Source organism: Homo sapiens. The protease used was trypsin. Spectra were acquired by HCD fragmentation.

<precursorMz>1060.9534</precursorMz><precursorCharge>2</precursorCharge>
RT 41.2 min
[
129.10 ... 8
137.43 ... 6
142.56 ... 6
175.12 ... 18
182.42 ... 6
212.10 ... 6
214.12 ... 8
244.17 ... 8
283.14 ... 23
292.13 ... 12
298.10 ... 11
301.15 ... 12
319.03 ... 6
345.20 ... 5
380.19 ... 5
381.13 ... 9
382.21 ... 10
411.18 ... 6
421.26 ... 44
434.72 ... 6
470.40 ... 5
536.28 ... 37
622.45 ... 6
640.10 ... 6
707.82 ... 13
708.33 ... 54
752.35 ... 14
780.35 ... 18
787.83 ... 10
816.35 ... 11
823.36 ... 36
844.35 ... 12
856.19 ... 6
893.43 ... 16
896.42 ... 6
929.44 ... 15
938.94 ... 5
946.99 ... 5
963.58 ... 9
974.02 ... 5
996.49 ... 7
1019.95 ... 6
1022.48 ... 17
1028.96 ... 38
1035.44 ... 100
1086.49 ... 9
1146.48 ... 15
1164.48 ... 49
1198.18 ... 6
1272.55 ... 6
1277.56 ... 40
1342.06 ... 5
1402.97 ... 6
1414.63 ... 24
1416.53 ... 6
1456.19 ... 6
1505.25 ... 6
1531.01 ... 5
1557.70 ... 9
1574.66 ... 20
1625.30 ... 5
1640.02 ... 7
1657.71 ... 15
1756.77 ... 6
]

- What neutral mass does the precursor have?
  Result 2119.892 Da; calc: (m/z − 1.00728) × 2.

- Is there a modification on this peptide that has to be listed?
  Yes, specifically oxidation on M6 and carbamidomethylation on C7.

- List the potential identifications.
  AAASVM(+15.99)C(+57.02)HIEPDDGDDFVR
Conf.: near certain
Also possible: -

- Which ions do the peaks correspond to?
  175.12 = y1, 214.12 = b3, 283.14 = b4-H2O, 298.10 = internal C(+57.02)H, 301.15 = b4, 380.19 = internal HIE, 382.21 = b5-H2O, 411.18 = internal C(+57.02)HI, 421.26 = y3, 536.28 = y4, 707.82 = y12²⁺, 708.33 = y6, 780.35 = b8-CH4SO, 787.83 = y13²⁺, 816.35 = a8, 823.36 = y7, 844.35 = b8, 893.43 = b9-CH4SO, 1022.48 = b10-CH4SO, 1028.96 = precursor-CH4SO²⁺, 1035.44 = y9, 1086.49 = b10, 1146.48 = y10-H2O, 1164.48 = y10, 1277.56 = y11, 1414.63 = y12, 1574.66 = y13, 1756.77 = y15-CH4SO

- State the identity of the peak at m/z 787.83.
  The ion y13²⁺ gives the peak at m/z 787.83; it corresponds to the last 13 residues (CHIEPDDGDDFVR), charge 2+.

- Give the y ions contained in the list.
  y1, y3, y4, y6, y7, y9, y10, y11, y12 and y13.

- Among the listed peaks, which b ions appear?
  b3, b4, b8 and b10.

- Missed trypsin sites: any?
  No.